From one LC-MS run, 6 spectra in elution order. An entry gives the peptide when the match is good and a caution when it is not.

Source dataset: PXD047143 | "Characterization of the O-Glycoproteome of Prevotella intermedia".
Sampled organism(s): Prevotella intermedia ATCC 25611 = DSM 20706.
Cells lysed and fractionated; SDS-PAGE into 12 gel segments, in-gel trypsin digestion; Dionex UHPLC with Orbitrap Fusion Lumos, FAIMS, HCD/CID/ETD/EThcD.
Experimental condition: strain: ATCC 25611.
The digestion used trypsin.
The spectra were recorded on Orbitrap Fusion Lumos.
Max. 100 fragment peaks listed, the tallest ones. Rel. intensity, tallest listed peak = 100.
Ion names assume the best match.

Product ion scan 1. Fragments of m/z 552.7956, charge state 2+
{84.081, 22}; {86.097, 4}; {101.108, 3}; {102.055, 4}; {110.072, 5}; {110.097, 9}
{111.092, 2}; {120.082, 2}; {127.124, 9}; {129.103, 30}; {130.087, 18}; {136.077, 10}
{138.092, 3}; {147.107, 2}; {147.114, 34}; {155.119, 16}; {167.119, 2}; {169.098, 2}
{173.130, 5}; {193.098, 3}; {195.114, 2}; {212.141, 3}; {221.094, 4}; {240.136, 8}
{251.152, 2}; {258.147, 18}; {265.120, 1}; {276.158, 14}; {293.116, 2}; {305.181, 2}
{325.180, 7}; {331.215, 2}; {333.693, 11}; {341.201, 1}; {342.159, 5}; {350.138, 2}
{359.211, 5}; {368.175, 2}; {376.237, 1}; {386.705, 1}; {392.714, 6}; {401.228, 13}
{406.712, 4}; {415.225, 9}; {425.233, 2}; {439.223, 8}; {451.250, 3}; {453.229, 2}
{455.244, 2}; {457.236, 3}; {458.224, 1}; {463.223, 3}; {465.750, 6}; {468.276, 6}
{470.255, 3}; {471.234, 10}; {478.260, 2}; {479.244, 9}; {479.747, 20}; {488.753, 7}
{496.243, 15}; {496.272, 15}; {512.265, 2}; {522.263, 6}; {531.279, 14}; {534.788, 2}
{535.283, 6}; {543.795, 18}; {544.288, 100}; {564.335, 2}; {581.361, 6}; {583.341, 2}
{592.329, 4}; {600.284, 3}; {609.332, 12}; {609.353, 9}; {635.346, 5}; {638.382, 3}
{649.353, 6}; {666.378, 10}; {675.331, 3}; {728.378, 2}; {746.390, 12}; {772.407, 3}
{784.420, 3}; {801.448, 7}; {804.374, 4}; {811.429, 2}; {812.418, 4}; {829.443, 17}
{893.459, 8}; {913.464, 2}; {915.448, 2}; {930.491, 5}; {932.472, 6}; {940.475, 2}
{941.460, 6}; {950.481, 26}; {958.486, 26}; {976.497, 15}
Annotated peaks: 147.114 (y1), 276.158 (y2), 439.223 (y3), 496.243 (y4), 609.332 (y5), 746.390 (y6), 893.459 (y7), 950.481 (y8), 155.119 (b1), 212.141 (b2), 359.211 (b3), 496.272 (b4), 609.353 (b5), 305.181 (b5^2+), 666.378 (b6), 333.693 (b6^2+), 829.443 (b7), 415.225 (b7^2+), 958.486 (b8), 479.747 (b8^2+), 129.103 (y1-H2O), 130.087 (y1-NH3), 258.147 (y2-H2O), 728.378 (y6-H2O), 932.472 (y8-H2O), 195.114 (b2-NH3), 341.201 (b3-H2O), 478.260 (b4-H2O), 479.244 (b4-NH3), 592.329 (b5-NH3), 649.353 (b6-NH3), 325.180 (b6-NH3^2+), 811.429 (b7-H2O), 812.418 (b7-NH3), 406.712 (b7-NH3^2+), 940.475 (b8-H2O), 941.460 (b8-NH3), 471.234 (b8-NH3^2+), 127.124 (a1), 331.215 (a3), 468.276 (a4), 581.361 (a5), 638.382 (a6), 801.448 (a7), 930.491 (a8), 543.795 (prec-H2O^2+), 544.288 (prec-NH3^2+), 193.098 (internal-GY-CO), 221.094 (internal-GY), 251.152 (internal-HL), 265.120 (internal-YE-CO), 293.116 (internal-YE), 342.159 (internal-GFH), 350.138 (internal-GYE), 455.244 (internal-GFHL), 463.223 (internal-LGYE), 84.081 (imm K-NH3), 86.097 (imm L/I), 101.108 (imm K), 102.055 (imm E), 110.072 (imm H), 120.082 (imm F), 136.077 (imm Y)
Best hit: [Delta:H(2)C(2)]-KGFHLGYEK
Match probability: 90%
Not ruled out: -
Mass error: +0.2 ppm
Share of listed intensity explained: 80%

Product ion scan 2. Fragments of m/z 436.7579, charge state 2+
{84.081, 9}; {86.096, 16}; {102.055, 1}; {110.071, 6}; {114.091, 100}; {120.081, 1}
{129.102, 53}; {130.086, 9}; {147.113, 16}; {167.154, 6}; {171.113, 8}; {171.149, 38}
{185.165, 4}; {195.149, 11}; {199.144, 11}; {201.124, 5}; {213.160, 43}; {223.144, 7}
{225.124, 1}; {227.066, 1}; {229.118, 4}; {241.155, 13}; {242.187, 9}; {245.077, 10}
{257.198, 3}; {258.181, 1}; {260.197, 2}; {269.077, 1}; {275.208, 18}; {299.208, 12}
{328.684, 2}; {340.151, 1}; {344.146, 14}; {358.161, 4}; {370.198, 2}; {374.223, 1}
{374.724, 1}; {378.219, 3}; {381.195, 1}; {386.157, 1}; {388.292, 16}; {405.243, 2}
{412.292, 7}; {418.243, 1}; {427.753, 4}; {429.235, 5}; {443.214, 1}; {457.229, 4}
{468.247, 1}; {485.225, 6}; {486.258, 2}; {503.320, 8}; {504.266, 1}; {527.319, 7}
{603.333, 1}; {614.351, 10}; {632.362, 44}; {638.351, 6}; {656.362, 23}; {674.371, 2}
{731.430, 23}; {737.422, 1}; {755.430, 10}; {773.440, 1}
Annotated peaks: 147.113 (y1), 275.208 (y2), 388.292 (y3), 503.320 (y4), 632.362 (y5), 731.430 (y6), 241.155 (b2), 370.198 (b3), 485.225 (b4), 129.102 (y1-H2O), 130.086 (y1-NH3), 257.198 (y2-H2O), 258.181 (y2-NH3), 614.351 (y5-H2O), 223.144 (b2-H2O), 114.091 (a1), 213.160 (a2), 457.229 (a4), 427.753 (prec-H2O^2+), 201.124 (internal-VE-CO), 227.066 (internal-ED-H2O), 229.118 (internal-VE), 242.187 (internal-IK), 245.077 (internal-ED), 340.151 (internal-EDI-H2O), 344.146 (internal-VED), 358.161 (internal-EDI), 486.258 (internal-EDIK), 84.081 (imm K-NH3), 86.096 (imm L/I), 102.055 (imm E)
Best hit: [Acetyl]-VVEDIKK
Match probability: 85%
Not ruled out: other (15%)
Mass error: -0.3 ppm
Share of listed intensity explained: 72%

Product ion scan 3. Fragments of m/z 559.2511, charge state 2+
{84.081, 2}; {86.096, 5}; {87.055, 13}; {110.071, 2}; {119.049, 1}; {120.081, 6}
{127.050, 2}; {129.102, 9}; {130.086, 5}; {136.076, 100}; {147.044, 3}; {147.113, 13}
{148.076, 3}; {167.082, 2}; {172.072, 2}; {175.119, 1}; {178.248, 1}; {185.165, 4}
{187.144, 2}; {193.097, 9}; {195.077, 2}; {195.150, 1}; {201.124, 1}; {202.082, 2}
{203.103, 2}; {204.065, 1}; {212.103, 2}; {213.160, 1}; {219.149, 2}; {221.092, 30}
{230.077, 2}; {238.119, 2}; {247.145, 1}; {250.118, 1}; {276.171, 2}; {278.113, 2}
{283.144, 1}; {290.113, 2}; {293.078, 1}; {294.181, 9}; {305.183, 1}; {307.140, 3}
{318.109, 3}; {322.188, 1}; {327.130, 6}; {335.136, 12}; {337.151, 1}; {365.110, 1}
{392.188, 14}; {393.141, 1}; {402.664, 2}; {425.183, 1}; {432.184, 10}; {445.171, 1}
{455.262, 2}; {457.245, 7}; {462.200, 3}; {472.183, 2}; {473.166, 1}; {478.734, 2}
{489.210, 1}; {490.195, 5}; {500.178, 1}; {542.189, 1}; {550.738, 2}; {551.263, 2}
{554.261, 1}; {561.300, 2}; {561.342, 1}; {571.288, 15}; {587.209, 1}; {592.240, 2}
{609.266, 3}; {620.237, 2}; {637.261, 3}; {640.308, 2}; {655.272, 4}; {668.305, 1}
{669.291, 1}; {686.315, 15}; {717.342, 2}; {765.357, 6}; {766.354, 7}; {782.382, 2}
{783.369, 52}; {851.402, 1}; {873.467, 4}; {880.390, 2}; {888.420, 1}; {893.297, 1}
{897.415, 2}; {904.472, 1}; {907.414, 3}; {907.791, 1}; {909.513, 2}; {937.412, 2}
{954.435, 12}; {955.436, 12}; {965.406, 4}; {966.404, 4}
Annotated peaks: 147.113 (y1), 294.181 (y2), 457.245 (y3), 571.288 (y4), 686.315 (y5), 783.369 (y6), 392.188 (y6^2+), 897.415 (y7), 954.435 (y8), 221.092 (b2), 335.136 (b3), 432.184 (b4), 129.102 (y1-H2O), 130.086 (y1-NH3), 276.171 (y2-H2O), 554.261 (y4-NH3), 669.291 (y5-NH3), 880.390 (y7-NH3), 937.412 (y8-NH3), 318.109 (b3-NH3), 193.097 (a2), 307.140 (a3), 550.738 (prec-NH3^2+), 172.072 (internal-GN), 202.082 (internal-N[Deamidated]N-CO), 212.103 (internal-NP), 230.077 (internal-N[Deamidated]N), 250.118 (internal-NY-CO), 278.113 (internal-NY), 327.130 (internal-NPN[Deamidated]), 393.141 (internal-N[Deamidated]NY), 425.183 (internal-NYF), 490.195 (internal-PN[Deamidated]NY), 637.261 (internal-PN[Deamidated]NYF), 84.081 (imm K-NH3), 87.055 (imm N), 120.081 (imm F), 136.076 (imm Y), 955.436 (y8 isotope)
Best hit: YGNPN[Deamidated]NYFK
Match probability: 98%
Not ruled out: -
Mass error: +0.0 ppm
Share of listed intensity explained: 76%
Taxon: Prevotella intermedia

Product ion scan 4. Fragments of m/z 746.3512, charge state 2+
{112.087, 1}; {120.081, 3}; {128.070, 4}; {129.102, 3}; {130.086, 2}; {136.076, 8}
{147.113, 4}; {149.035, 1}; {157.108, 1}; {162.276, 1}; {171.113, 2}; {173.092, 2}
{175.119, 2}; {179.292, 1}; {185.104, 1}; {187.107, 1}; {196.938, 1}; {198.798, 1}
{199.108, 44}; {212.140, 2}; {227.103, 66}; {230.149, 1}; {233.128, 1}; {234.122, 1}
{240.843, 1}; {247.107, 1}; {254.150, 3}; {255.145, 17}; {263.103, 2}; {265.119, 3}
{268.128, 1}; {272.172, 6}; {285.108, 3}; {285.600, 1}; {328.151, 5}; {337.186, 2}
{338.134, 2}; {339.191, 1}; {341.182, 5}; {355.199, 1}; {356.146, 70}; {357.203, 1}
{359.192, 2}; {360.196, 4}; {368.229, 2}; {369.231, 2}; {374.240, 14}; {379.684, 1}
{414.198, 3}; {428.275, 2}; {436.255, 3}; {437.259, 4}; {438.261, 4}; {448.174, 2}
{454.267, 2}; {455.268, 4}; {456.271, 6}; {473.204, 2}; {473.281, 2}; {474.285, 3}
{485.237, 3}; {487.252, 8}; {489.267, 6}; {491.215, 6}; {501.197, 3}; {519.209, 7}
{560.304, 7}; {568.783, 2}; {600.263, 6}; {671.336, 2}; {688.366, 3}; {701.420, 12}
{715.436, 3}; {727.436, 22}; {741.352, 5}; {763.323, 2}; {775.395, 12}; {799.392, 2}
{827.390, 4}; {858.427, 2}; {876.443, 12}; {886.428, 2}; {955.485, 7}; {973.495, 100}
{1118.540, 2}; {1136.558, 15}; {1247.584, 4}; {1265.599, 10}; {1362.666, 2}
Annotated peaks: 147.113 (y1), 374.240 (y4), 489.267 (y5), 560.304 (y6), 688.366 (y7), 775.395 (y8), 876.443 (y9), 973.495 (y10), 487.252 (y10^2+), 1136.558 (y11), 568.783 (y11^2+), 1265.599 (y12), 227.103 (b2), 356.146 (b3), 519.209 (b4), 129.102 (y1-H2O), 130.086 (y1-NH3), 671.336 (y7-NH3), 379.684 (y8-NH3^2+), 858.427 (y9-H2O), 955.485 (y10-H2O), 1118.540 (y11-H2O), 1247.584 (y12-H2O), 338.134 (b3-H2O), 501.197 (b4-H2O), 199.108 (a2), 328.151 (a3), 491.215 (a4), 171.113 (internal-GL), 414.198 (internal-PTSQ), 485.237 (internal-PTSQA), 600.263 (internal-PTSQAD), 136.076 (imm Y)
Best hit: [Delta:H(2)C(2)]-AEEYPTSQADGGLK
Match probability: 80%
Not ruled out: other (20%)

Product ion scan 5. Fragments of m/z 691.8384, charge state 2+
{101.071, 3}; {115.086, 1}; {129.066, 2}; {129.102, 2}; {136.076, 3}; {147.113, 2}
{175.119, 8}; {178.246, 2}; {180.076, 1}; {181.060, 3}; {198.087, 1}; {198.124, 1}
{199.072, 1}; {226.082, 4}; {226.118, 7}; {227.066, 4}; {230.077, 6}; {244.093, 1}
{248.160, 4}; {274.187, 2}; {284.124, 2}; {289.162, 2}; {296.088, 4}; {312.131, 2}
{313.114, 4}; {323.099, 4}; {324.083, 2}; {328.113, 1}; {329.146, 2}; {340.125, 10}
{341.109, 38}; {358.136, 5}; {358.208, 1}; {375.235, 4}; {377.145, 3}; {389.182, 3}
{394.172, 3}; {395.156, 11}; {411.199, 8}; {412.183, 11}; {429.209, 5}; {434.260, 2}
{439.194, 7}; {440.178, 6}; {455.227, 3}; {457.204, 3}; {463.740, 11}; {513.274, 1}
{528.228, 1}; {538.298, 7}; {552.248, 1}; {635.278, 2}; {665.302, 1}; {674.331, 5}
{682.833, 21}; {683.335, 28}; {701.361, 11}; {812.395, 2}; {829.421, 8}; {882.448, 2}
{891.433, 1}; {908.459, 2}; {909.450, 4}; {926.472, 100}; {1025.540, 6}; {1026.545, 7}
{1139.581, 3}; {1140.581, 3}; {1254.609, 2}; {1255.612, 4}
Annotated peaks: 175.119 (y1), 274.187 (y2), 375.235 (y3), 538.298 (y4), 701.361 (y5), 829.421 (y6), 926.472 (y7), 463.740 (y7^2+), 1025.540 (y8), 513.274 (y8^2+), 1139.581 (y9), 1254.609 (y10), 244.093 (b2), 358.136 (b3), 457.204 (b4), 358.208 (y3-NH3), 812.395 (y6-NH3), 908.459 (y7-H2O), 909.450 (y7-NH3), 455.227 (y7-NH3^2+), 226.082 (b2-H2O), 227.066 (b2-NH3), 340.125 (b3-H2O), 341.109 (b3-NH3), 439.194 (b4-H2O), 440.178 (b4-NH3), 101.071 (a1), 429.209 (a4), 682.833 (prec-H2O^2+), 198.124 (internal-PQ-CO), 226.118 (internal-PQ), 230.077 (internal-N[Deamidated]N), 329.146 (internal-N[Deamidated]NV), 389.182 (internal-PQY), 552.248 (internal-PQYY), 136.076 (imm Y), 683.335 (prec-H2O^2+ isotope), 1026.545 (y8 isotope), 1140.581 (y9 isotope)
Best hit: QN[Deamidated]NVPQYYTVR
Match probability: 98%
Not ruled out: -
Mass error: -0.3 ppm
Share of listed intensity explained: 78%

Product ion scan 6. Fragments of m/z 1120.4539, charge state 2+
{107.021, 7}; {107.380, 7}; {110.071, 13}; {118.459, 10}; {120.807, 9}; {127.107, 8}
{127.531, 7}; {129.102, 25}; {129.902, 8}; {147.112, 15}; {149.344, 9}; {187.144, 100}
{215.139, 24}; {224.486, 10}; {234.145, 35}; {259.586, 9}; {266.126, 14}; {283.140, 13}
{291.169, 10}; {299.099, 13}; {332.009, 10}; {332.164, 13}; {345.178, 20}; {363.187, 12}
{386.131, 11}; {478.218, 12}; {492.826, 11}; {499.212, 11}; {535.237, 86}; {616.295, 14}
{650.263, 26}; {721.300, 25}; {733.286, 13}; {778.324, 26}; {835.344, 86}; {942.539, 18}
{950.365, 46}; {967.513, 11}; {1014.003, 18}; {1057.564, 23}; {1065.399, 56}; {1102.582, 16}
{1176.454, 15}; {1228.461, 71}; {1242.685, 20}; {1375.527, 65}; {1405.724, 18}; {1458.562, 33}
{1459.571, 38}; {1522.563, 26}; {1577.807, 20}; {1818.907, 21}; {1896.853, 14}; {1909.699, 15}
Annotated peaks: 147.112 (y1), 234.145 (y2), 363.187 (y3), 478.218 (y4), 535.237 (y5), 650.263 (y6), 721.300 (y7), 778.324 (y8), 835.344 (y9), 950.365 (y10), 1065.399 (y11), 1228.461 (y12), 1375.527 (y13), 1522.563 (y14), 215.139 (b2), 129.102 (y1-H2O), 345.178 (y3-H2O), 1458.562 (y14-CH4SO), 187.144 (a2), 1459.571 (y14-CH4SO isotope)
Best hit: TISDGGSVM[Oxidation]FYDDGGADGDESK with an M+1 precursor
Match probability: 99%
Not ruled out: -
Share of listed intensity explained: 65%